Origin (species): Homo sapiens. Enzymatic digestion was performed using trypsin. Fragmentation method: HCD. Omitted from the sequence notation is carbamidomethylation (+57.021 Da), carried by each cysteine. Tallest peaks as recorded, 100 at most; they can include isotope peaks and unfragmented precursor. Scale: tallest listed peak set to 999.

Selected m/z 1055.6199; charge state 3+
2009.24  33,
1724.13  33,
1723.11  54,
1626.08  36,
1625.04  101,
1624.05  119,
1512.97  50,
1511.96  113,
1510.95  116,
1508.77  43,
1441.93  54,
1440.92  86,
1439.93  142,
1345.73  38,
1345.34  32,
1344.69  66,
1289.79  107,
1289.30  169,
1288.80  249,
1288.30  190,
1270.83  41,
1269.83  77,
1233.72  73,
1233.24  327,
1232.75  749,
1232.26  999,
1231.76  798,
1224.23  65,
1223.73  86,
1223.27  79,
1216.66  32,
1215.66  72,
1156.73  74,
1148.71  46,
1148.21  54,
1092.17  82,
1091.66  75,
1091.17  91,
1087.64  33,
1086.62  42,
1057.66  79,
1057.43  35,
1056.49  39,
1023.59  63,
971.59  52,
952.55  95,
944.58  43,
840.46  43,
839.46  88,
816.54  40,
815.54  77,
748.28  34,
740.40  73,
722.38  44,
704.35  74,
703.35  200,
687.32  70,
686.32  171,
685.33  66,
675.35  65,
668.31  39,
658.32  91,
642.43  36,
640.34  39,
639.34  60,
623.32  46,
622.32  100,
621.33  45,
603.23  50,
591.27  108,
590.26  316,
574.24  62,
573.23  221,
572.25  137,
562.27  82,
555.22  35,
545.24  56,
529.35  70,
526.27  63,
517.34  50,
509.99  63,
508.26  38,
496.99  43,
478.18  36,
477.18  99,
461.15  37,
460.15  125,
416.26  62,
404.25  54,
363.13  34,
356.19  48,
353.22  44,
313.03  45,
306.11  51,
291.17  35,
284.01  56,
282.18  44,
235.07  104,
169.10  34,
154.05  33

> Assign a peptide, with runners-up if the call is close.
SM(ox)AGNIIPAIATTNAVIAGLIVLEGLKILSGK
P(correct): 0.99
Other contenders: none in contention

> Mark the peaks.
291.17 y3 +SGK; 404.25 y4 +L; 517.34 y5 +I; 815.54 y8 +GLK; 944.58 y9 +E; 1057.66 y10 +L; 1156.73 y11 +V; 1269.83 y12 +I; 1439.93 y14 +GL; 1510.95 y15 +A; 1624.05 y16 +I; 1723.11 y17 +V; 2009.24 y20 +TNA; 1091.17 y22²⁺ +AT; 1231.76 y25²⁺ +PAI; 1288.30 y26²⁺ +I; 235.07 b2 +SM(ox); 306.11 b3 +A; 363.13 b4 +G; 477.18 b5 +N; 590.26 b6 +I; 703.35 b7 +I; 460.15 b5-NH3; 526.27 b6-CH4SO; 572.25 b6-H2O; 573.23 b6-NH3; 639.34 b7-CH4SO; 685.33 b7-H2O; 686.32 b7-NH3; 562.27 a6; 675.35 a7; 169.10 internal PA; 282.18 internal IPA; 353.22 internal PAIA; 356.19 internal AGNI; 461.15 b5-NH3 isotope; 574.24 b6-NH3 isotope; 591.27 b6 isotope; 687.32 b7-NH3 isotope; 704.35 b7 isotope; 816.54 y8 isotope; 1232.26 y25²⁺ isotope; 1232.75 y25²⁺ 2nd isotope; 1270.83 y12 isotope; 1288.80 y26²⁺ isotope; 1289.30 y26²⁺ 2nd isotope; 1440.92 y14 isotope; 1441.93 y14 2nd isotope; 1511.96 y15 isotope; 1512.97 y15 2nd isotope; 1625.04 y16 isotope

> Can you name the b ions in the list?
b2, b3, b4, b5, b6 and b7.

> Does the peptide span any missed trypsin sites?
1, on the C-terminal side of K27.

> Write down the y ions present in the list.
y3, y4, y5, y8, y9, y10, y11, y12, y14, y15, y16, y17, y20, y22, y25 and y26.